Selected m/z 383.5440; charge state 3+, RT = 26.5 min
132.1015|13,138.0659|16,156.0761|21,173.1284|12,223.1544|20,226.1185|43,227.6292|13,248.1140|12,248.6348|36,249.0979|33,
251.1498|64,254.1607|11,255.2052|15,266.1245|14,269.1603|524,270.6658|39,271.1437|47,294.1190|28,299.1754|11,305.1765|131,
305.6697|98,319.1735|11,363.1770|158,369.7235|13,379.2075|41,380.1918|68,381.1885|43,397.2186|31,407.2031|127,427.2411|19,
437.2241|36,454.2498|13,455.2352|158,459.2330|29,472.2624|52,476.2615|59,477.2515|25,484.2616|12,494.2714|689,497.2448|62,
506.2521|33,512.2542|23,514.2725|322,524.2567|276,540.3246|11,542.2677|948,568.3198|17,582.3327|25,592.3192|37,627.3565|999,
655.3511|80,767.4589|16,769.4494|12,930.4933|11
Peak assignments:
132.1015	y1+
226.1185	internal-PQ
251.1498	y2-H2O+
254.1607	internal-PR
266.1245	internal-QH
269.1603	y2+
319.1735	b6-H2O++
363.1770	internal-PQH
379.2075	y3-H2O+
380.1918	y3-NH3+
397.2186	y3+
427.2411	a4+
437.2241	b4-H2O+
455.2352	b4+
476.2615	y4-H2O+
494.2714	y4+
514.2725	a5+
524.2567	b5-H2O+
542.2677	b5+
568.3198	internal-PRNSL
627.3565	a6+
655.3511	b6+
Top hit: SPRNSLPQHL (firm, 99%)
Chemical formula: C49H81N17O15 | Mass error: +0.3 ppm | Intensity explained: 81% | Neutral mass: 1147.610 Da | Stretches of unproven order: S1-N4

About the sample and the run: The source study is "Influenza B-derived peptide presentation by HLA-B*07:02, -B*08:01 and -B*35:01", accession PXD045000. Species: Homo sapiens. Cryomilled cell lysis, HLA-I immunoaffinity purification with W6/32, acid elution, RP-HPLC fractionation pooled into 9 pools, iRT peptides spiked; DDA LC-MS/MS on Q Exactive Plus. Recorded for this sample: strain: C1R.B*07:02; material: B-lymphoblastoid cells; genotype: transfected with HLA-B*07:02; treatment: uninfected; extract: HLA class I peptides immunopurified with W6/32 antibody; fraction: pool 3. Undigested sample; no protease applied.